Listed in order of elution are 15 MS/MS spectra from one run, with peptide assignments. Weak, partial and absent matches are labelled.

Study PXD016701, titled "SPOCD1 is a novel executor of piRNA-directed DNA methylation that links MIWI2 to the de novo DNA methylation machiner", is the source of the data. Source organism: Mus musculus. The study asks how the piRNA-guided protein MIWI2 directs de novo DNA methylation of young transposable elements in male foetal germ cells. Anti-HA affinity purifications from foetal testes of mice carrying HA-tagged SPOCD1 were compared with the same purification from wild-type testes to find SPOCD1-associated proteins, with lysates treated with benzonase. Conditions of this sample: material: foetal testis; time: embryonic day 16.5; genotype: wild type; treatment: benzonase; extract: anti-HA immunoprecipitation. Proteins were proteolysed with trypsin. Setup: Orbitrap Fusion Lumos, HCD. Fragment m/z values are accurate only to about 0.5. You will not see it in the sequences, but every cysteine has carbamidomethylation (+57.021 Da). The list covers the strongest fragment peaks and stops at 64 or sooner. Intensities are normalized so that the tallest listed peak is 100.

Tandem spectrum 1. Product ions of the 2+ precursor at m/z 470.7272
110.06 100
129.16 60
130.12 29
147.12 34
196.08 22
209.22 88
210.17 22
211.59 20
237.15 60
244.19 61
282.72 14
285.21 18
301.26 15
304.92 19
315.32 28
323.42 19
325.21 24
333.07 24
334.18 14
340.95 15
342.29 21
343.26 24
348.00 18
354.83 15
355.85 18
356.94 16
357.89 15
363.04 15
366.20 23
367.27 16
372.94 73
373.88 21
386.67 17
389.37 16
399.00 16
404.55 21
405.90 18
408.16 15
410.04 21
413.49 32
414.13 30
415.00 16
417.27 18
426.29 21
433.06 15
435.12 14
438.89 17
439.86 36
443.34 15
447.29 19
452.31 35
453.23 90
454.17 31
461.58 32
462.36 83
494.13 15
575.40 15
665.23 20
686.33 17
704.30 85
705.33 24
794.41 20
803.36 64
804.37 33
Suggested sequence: HVEQNGEK
Estimated confidence: very strong, 99%
Peak identities: y1 = 147.12 | y4 = 447.29 | y5 = 575.40 | y6 = 704.30 | y7 = 803.36 | b2 = 237.15 | b3 = 366.20 | b4 = 494.13 | b6 = 665.23 | b7 = 794.41 | y1-H2O = 129.16 | y6-H2O = 686.33 | a2 = 209.22 | y3 or b6²⁺ = 333.07 | precursor-H2O²⁺ = 461.58 | y6 M+1 = 705.33 | y7 M+1 = 804.37

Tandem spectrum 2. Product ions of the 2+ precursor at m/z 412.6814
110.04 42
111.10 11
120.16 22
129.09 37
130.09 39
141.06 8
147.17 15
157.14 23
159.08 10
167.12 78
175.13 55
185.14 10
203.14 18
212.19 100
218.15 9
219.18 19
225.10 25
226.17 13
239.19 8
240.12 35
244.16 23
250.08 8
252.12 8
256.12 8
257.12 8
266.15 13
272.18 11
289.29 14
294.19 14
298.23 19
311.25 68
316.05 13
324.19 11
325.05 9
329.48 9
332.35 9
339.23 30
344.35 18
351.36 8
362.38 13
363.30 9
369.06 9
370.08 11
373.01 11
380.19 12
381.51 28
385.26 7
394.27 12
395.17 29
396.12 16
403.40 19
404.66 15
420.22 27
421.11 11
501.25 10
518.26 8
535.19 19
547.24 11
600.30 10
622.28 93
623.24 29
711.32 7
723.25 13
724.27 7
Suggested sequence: TTSDMNR
Estimated confidence: very strong, 99%
Peak identities: y2 = 289.29 | y3 = 420.22 | y4 = 535.19 | y5 = 622.28 | y6 = 723.25 | y6²⁺ = 362.38 | b2 = 203.14 | y1-H2O = 157.14 | b2-H2O = 185.14 | y1 or a2 = 175.13 | b3-H2O or y2-NH3 = 272.18 | y4-NH3 or b5-H2O = 518.26 | y5 M+1 = 623.24 | y6 M+1 = 724.27

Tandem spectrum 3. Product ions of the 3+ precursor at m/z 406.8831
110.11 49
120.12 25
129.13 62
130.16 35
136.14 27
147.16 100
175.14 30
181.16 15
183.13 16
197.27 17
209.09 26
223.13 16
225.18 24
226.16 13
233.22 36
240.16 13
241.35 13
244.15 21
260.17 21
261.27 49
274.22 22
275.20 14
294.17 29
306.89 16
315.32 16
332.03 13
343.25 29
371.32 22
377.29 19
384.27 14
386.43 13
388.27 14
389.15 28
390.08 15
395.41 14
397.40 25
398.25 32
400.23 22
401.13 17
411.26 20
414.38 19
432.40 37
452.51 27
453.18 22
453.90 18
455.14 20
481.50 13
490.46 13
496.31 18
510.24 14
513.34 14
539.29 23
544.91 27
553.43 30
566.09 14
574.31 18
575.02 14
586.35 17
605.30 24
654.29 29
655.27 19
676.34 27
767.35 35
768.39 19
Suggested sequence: LNSHLDQHVR
Estimated confidence: very strong, 99%
Peak identities: y1 = 175.14 | y3 = 411.26 | y4 = 539.29 | y5 = 654.29 | y6 = 767.35 | y6²⁺ = 384.27 | y8²⁺ = 496.31 | y9²⁺ = 553.43 | y2 or b5-H2O²⁺ = 274.22 | imm(H) = 110.11 | y6 M+1 = 768.39

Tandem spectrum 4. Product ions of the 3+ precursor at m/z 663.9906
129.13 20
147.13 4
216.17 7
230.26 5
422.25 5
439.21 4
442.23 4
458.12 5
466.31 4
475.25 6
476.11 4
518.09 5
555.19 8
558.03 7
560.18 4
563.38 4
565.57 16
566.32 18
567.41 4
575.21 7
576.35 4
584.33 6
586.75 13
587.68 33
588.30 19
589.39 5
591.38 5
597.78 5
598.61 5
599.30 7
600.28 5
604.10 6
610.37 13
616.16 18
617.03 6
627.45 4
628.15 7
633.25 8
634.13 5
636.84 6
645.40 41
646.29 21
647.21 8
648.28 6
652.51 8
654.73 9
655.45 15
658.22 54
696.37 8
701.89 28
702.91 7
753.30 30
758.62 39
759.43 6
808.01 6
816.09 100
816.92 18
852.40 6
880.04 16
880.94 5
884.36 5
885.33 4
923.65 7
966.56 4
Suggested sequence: GSSKDLLDNQSQEEQRR
Estimated confidence: very strong, 99%
Peak identities: y9²⁺ = 587.68 | y10²⁺ = 645.40 | y12²⁺ = 758.62 | y13²⁺ = 816.09 | y14²⁺ = 880.04 | y15²⁺ = 923.65 | y15³⁺ = 616.16 | b5 = 475.25 | y3-NH3 = 442.23 | y4 or b6 = 588.30 | y11²⁺ or b13²⁺ = 701.89 | precursor-H2O³⁺ = 658.22

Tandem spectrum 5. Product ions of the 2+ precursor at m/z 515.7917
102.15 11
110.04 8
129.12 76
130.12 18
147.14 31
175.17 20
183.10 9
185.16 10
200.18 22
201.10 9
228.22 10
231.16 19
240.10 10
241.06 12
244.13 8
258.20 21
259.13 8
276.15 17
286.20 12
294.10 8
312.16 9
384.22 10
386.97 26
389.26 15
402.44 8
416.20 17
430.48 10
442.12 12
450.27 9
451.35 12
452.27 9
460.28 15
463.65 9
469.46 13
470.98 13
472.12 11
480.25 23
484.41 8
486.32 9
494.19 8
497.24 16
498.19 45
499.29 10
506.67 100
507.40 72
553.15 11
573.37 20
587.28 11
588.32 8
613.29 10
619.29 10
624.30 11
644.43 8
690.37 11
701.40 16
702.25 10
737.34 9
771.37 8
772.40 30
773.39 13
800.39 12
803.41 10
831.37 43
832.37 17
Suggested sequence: EEAKLAIEK
Estimated confidence: very strong, 99%
Peak identities: y1 = 147.14 | y2 = 276.15 | y3 = 389.26 | y4 = 460.28 | y5 = 573.37 | y6 = 701.40 | y7 = 772.40 | y7²⁺ = 386.97 | y8²⁺ = 451.35 | y1-H2O = 129.12 | b2-H2O = 241.06 | b3-H2O = 312.16 | b6-H2O = 624.30 | a1 = 102.15 | precursor-H2O²⁺ = 506.67 | y7 M+1 = 773.39

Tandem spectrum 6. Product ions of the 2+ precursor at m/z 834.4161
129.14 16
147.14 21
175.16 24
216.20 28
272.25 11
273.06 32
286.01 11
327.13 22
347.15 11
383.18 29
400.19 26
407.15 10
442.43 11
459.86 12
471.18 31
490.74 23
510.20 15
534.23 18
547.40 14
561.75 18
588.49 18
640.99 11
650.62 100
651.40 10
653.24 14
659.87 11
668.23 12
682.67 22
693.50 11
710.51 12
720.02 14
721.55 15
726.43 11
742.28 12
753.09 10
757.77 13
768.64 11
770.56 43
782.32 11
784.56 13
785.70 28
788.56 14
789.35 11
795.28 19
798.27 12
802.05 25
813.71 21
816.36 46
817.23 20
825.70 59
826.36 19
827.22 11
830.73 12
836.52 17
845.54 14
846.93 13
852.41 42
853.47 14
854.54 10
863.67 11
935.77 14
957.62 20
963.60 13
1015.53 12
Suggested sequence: (pyro)-QQEQRYPQGVAPQR
Estimated confidence: strong, 90%
Peak identities: y1 = 175.16 | y3 = 400.19 | y4 = 471.18 | y8 = 852.41 | y9 = 1015.53 | y11²⁺ = 650.62 | b5 = 653.24 | b6 = 816.36 | y3-NH3 = 383.18 | b6-H2O = 798.27 | precursor-H2O²⁺ = 825.70 | b6 M+1 = 817.23 | y8 M+1 = 853.47

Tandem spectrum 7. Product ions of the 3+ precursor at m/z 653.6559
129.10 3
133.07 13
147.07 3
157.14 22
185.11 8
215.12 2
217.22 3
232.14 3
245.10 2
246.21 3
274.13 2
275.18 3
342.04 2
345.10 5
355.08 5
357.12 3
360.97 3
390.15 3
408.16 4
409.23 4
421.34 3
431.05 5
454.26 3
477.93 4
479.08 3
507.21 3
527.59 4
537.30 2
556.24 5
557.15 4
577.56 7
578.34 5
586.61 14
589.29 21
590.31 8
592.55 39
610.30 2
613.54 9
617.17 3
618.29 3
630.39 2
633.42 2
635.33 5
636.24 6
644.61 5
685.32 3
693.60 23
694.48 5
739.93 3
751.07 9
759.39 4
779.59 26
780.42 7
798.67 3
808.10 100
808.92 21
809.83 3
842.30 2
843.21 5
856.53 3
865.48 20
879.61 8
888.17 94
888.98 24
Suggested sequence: ALCGGDCATVLREPGGGLR
Estimated confidence: very strong, 99%
Peak identities: y7 = 685.32 | y9²⁺ = 477.93 | y12²⁺ = 613.54 | y17²⁺ = 888.17 | y17³⁺ = 592.55 | b2 = 185.11 | a2 or y1-H2O = 157.14 | y17-H2O³⁺ or y17-NH3³⁺ = 586.61 | y13²⁺ or b13-H2O²⁺ = 693.60 | y14²⁺ or b14²⁺ = 751.07 | y15²⁺ or b15²⁺ = 779.59 | y16²⁺ or b16²⁺ = 808.10

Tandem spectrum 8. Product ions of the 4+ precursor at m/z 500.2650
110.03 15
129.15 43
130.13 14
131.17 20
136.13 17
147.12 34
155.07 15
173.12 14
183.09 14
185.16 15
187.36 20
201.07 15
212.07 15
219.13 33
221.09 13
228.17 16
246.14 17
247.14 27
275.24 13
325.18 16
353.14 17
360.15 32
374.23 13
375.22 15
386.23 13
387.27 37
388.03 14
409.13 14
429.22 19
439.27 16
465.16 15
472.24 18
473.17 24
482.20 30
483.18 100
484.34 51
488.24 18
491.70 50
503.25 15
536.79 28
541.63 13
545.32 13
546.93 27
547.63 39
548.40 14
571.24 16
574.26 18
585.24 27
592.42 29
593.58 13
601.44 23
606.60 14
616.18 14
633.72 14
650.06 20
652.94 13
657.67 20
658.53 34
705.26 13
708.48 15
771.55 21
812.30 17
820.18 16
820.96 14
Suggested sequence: not identified

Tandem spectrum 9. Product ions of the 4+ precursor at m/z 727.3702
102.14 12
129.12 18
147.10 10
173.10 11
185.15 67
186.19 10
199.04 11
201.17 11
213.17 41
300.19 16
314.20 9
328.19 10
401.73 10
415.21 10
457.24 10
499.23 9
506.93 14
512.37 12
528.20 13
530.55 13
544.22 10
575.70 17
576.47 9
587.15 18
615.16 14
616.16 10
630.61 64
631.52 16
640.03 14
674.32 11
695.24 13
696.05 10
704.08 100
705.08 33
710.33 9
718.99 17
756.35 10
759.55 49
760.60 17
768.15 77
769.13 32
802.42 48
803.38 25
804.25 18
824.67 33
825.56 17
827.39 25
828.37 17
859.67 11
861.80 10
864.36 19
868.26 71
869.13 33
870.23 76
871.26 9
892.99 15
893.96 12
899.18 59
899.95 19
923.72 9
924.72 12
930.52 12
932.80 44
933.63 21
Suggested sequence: LVSPETEASEESLQFSLEKPTTAERK
Estimated confidence: very strong, 99%
Peak identities: y1 = 147.10 | y7 = 802.42 | y7²⁺ = 401.73 | y8 = 930.52 | y12²⁺ = 704.08 | y13²⁺ = 768.15 | y16²⁺ = 932.80 | y24³⁺ = 899.18 | b2 = 213.17 | b3 = 300.19 | b7 = 756.35 | b8 = 827.39 | b17²⁺ = 924.72 | y1-H2O = 129.12 | y3-NH3 = 415.21 | a2 = 185.15 | y11²⁺ or b12²⁺ = 630.61 | y14²⁺ or b15²⁺ = 824.67 | y15²⁺ or b16²⁺ = 868.26 | y7 M+1 = 803.38 | b8 M+1 = 828.37

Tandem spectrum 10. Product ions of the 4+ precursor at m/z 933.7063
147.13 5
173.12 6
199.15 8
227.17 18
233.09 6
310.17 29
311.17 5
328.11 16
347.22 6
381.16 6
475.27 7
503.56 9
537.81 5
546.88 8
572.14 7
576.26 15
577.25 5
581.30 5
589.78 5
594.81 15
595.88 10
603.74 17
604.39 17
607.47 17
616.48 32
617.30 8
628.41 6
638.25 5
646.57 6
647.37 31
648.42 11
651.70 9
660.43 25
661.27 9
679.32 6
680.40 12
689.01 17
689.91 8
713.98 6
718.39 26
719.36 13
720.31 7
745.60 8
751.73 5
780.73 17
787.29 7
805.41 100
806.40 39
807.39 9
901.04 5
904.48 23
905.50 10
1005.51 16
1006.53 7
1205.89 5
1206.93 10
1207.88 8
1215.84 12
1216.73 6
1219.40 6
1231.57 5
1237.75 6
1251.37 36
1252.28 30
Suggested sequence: M(ox)LM(ox)DRPTQSNIGIQTVDHSLCAPETVSAATQTVK
Estimated confidence: very strong, 99%
Peak identities: y1 = 147.13 | y3 = 347.22 | y4 = 475.27 | y5 = 576.26 | y6 = 647.37 | y7 = 718.39 | y8 = 805.41 | y9 = 904.48 | y10 = 1005.51 | y12 = 1231.57 | y12²⁺ = 616.48 | b5 = 679.32 | b9²⁺ = 546.88 | b10²⁺ = 603.74 | b11²⁺ = 660.43 | b12²⁺ = 689.01 | b13²⁺ = 745.60 | b21²⁺ = 1215.84 | b22²⁺ = 1251.37 | a2 = 233.09 | y10²⁺ or b8²⁺ = 503.56 | y5 M+1 = 577.25 | y6 M+1 = 648.42 | y7 M+1 = 719.36 | y8 M+1 = 806.40 | y9 M+1 = 905.50 | y10 M+1 = 1006.53

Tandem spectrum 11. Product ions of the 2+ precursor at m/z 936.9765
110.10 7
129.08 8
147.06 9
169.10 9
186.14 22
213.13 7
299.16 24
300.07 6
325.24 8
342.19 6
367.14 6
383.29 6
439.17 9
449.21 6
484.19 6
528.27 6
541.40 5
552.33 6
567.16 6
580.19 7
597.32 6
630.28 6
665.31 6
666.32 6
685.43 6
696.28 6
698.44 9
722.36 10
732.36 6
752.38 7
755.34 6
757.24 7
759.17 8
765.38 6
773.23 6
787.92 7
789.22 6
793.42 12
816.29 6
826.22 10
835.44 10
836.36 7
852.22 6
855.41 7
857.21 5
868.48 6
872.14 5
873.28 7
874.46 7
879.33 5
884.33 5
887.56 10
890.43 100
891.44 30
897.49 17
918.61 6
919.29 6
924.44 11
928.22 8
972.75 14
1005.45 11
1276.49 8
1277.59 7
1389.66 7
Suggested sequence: GQLGQITGLDPAGPEYTR
Estimated confidence: very strong, 99%
Peak identities: y3 = 439.17 | y5 = 665.31 | y6 = 722.36 | y7 = 793.42 | y8 = 890.43 | y9 = 1005.45 | y12 = 1276.49 | y13 = 1389.66 | y15²⁺ = 787.92 | b2 = 186.14 | b3 = 299.16 | b5 = 484.19 | b6 = 597.32 | b7 = 698.44 | b8 = 755.34 | b9 = 868.48 | y16-H2O²⁺ = 835.44 | b2-NH3 = 169.10 | y8 M+1 = 891.44 | y12 M+1 = 1277.59

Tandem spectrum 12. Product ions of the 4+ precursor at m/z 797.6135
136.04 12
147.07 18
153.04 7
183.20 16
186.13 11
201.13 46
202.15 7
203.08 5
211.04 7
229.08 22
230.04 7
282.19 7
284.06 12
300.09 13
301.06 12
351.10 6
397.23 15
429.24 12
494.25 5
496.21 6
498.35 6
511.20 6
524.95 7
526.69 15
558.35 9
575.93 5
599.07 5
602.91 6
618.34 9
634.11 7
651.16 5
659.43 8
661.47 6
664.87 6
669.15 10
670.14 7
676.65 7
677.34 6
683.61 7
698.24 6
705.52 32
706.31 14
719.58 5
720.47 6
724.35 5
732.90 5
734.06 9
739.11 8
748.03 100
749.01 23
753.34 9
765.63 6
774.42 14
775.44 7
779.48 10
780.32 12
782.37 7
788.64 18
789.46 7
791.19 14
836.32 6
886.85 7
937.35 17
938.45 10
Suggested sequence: EVANDPAGPHNEYEGIPMAEEYDYVHLK
Estimated confidence: very strong, 99%
Peak identities: y1 = 147.07 | y3 = 397.23 | y4 = 496.21 | y5 = 659.43 | y6 = 774.42 | y7 = 937.35 | y12²⁺ = 748.03 | y18³⁺ = 734.06 | b2 = 229.08 | b3 = 300.09 | b15²⁺ = 791.19 | b2-H2O = 211.04 | b3-H2O = 282.19 | b5-H2O = 511.20 | b14-H2O²⁺ = 753.34 | a2 = 201.13 | imm(Y) = 136.04 | y6 M+1 = 775.44 | y7 M+1 = 938.45

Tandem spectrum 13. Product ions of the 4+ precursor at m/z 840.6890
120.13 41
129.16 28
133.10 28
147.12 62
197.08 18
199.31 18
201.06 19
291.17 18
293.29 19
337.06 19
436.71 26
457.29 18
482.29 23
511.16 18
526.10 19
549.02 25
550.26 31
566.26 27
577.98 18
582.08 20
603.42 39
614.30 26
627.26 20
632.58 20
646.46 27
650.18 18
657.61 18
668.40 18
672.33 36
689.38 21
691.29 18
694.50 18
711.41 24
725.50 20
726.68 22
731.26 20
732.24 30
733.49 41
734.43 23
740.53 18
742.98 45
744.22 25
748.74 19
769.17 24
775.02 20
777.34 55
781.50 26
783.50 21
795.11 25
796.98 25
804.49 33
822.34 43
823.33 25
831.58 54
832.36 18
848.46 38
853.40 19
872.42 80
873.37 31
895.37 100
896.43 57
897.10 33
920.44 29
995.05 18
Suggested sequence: KNGSTAIAEPVASLQKPVPVFGCIYEAQQEK
Estimated confidence: strong, 90%
Peak identities: y1 = 147.12 | y5 = 603.42 | y6 = 732.24 | y7 = 895.37 | b7 = 672.33 | b9 = 872.42 | b9²⁺ = 436.71 | b20²⁺ = 995.05 | imm(F) = 120.13 | b9 M+1 = 873.37

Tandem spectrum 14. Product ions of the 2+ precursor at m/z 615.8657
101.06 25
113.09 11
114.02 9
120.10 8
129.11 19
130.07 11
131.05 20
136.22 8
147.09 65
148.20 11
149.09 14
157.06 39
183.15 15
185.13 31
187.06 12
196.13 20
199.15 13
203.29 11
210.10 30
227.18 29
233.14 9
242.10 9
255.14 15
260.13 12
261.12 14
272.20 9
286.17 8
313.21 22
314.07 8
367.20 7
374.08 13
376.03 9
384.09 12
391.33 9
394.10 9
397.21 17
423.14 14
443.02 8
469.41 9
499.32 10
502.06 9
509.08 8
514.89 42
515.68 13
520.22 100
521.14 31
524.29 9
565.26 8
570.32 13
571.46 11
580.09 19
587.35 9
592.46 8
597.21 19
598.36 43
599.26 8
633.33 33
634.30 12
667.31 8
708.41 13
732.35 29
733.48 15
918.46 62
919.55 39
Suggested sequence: ALQWVIPYIK
Estimated confidence: very strong, 99%
Peak identities: y1 = 147.09 | y2 = 260.13 | y3 = 423.14 | y4 = 520.22 | y5 = 633.33 | y6 = 732.35 | y6²⁺ = 367.20 | y7 = 918.46 | b2 = 185.13 | b3 = 313.21 | b4 = 499.32 | b5 = 598.36 | y1-H2O = 129.11 | y2-H2O = 242.10 | a2 = 157.06 | y4 M+1 = 521.14 | b5 M+1 = 599.26 | y5 M+1 = 634.30 | y6 M+1 = 733.48 | y7 M+1 = 919.55

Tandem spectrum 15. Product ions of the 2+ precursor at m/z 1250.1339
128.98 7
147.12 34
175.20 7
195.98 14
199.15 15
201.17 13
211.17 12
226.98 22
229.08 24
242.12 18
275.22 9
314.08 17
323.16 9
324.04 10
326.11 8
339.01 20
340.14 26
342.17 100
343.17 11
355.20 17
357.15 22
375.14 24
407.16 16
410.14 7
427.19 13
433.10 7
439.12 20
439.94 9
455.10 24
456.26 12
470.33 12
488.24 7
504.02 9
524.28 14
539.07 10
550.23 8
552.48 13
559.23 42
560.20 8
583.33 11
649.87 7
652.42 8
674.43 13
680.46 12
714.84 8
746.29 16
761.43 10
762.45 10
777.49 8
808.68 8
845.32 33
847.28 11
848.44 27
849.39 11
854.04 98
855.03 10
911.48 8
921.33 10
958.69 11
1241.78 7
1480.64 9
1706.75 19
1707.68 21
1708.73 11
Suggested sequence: LDIIQPLPETCEEISSDALTVR
Estimated confidence: very strong, 99%
Peak identities: y1 = 175.20 | y3 = 375.14 | y4 = 488.24 | y5 = 559.23 | y6 = 674.43 | y7 = 761.43 | y8 = 848.44 | y13 = 1480.64 | y15 = 1706.75 | y15²⁺ = 854.04 | b2 = 229.08 | b3 = 342.17 | b5 = 583.33 | b6 = 680.46 | y3-H2O = 357.15 | y4-H2O = 470.33 | y15-H2O²⁺ = 845.32 | b2-H2O = 211.17 | b3-H2O = 324.04 | a2 = 201.17 | a3 = 314.08 | a4 = 427.19 | a6 = 652.42 | y5 M+1 = 560.20 | y8 M+1 = 849.39 | y15 M+1 = 1707.68